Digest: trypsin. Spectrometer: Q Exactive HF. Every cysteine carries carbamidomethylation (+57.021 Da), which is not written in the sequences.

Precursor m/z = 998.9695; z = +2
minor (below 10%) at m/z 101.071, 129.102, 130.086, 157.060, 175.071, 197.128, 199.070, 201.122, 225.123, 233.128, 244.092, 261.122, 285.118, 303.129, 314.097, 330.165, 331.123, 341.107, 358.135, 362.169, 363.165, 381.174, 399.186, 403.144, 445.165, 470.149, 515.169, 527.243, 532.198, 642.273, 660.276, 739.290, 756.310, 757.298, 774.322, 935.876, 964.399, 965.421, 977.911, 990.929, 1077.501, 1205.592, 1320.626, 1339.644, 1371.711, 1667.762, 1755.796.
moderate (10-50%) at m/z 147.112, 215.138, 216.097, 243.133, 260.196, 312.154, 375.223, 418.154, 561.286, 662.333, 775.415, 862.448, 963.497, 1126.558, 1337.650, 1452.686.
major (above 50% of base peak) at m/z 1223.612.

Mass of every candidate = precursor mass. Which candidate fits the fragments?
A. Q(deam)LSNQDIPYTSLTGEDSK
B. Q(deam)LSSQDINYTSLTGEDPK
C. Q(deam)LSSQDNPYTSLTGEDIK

C
Ion types: b and y; matched: 4 for A, 7 for B and 17 for C.

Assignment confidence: 99%
Explained peaks: 101.071 = Q immonium, 129.102 = y1-H2O, 130.086 = y1-NH3, 147.112 = y1, 157.060 = int SS-H2O, 175.071 = int SS, 201.122 = int LS, 215.138 = a2, 216.097 = int SQ, 225.123 = b2-H2O, 233.128 = int PY-CO, 243.133 = b2, 244.092 = int QD, 260.196 = y2, 261.122 = int PY, 285.118 = int SSQ-H2O, 303.129 = int SSQ, 312.154 = b3-H2O, 330.165 = b3, 331.123 = int SQD, 358.135 = int QDN, 362.169 = int PYT, 375.223 = y3, 399.186 = b4-H2O, 403.144 = int TGED, 418.154 = int SSQD, 445.165 = int SQDN, 527.243 = b5-H2O, 561.286 = y5, 642.273 = b6-H2O, 660.276 = b6, 662.333 = y6, 756.310 = b7-H2O, 757.298 = b7-NH3, 774.322 = b7, 775.415 = y7, 862.448 = y8, 963.497 = y9, 1126.558 = y10, 1205.592 = y11-H2O, 1223.612 = y11, 1320.626 = y12-NH3, 1337.650 = y12, 1452.686 = y13, 1667.762 = y15